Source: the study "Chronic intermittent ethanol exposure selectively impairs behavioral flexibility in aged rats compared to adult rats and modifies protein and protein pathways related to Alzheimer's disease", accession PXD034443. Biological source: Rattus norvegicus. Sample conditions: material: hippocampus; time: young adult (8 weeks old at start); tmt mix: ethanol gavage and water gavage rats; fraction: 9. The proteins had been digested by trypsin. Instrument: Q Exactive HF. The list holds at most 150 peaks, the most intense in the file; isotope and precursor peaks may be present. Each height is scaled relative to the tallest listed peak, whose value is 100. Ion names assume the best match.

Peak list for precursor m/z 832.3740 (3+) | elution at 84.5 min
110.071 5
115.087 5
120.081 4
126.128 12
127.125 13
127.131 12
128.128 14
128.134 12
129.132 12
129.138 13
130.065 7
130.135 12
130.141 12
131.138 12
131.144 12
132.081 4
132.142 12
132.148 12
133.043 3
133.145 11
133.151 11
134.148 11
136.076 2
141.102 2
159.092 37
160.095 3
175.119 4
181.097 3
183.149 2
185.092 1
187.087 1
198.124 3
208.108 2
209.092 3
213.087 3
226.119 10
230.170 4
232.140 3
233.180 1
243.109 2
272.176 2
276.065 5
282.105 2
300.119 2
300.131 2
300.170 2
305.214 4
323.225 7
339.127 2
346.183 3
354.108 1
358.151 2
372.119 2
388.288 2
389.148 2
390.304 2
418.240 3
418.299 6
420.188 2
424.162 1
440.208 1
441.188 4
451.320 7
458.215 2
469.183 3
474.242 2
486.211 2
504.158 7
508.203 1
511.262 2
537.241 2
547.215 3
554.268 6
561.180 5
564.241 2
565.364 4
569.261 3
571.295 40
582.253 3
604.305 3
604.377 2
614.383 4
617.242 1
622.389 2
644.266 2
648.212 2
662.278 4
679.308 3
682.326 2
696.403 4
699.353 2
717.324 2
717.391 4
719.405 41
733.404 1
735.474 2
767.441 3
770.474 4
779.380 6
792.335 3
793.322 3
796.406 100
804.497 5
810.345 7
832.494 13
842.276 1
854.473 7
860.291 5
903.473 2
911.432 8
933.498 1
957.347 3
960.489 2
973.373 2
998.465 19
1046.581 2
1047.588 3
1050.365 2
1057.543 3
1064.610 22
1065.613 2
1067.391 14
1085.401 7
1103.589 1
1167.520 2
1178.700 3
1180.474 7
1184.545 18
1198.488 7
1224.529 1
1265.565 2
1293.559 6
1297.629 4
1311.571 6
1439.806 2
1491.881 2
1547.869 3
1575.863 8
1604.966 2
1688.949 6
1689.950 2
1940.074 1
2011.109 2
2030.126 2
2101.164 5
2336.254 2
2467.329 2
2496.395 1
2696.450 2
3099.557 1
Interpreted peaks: y1 +R at 175.119, y2 +G at 232.140, y3 +N at 346.183, y4 +Q at 474.242, y5 +P at 571.295, y6 +Q at 699.353, y7 +P at 796.406, y8 +D at 911.432, y9 +S at 998.465, y10 +W at 1184.545, y11 +L at 1297.629, b2 +QP at 226.119, b6 at 582.253, b7 +P at 679.308, b8 +M at 810.345, b10 +C[+57.0215]D at 1085.401, b11 +L at 1198.488, b12 +L at 1311.571, y5-NH3 at 554.268, y6-NH3 at 682.326, y7-NH3 at 779.380, y10-NH3 at 1167.520, b2-H2O at 208.108, b2-NH3 at 209.092, b4-H2O at 420.188, b5-NH3 at 508.203, b6-H2O at 564.241, b7-NH3 at 662.278, b8-H2O at 792.335, b8-NH3 at 793.322, b10-H2O at 1067.391, b11-H2O at 1180.474, b12-H2O at 1293.559, a2 at 198.124, internal-PD-CO at 185.092, internal-PD at 213.087, internal-QN at 243.109, internal-LW-CO at 272.176, internal-C[+57.0215]D at 276.065, internal-PDS at 300.119, internal-QNG at 300.131, internal-LW at 300.170, internal-C[+57.0215]DL at 389.148, internal-PMC[+57.0215]D at 504.158, internal-PMC[+57.0215]DL at 617.242, C(cam) immonium at 133.043, W immonium at 159.092, tag reporter at 126.128, tag reporter at 127.125, tag reporter at 127.131, tag reporter at 128.128, tag reporter at 128.134, tag reporter at 129.132, tag reporter at 129.138, tag reporter at 130.135, tag reporter at 130.141, tag reporter at 131.138, tag reporter at 131.144, tag reporter at 132.142, tag reporter at 132.148, tag reporter at 133.145, tag reporter at 133.151, tag reporter at 134.148, W immonium iso1 at 160.095
Likeliest peptide: QPPDSGPMC[+57.0215]DLLWSDPQPQNGR
Match probability: 99%
Runners-up: none close
Mods: carbamidomethylation on C9
Chemical formula: C105H159N31O36S2
Error: -0.1 ppm
Explained intensity: 65%
Bonds covered: 16 of 21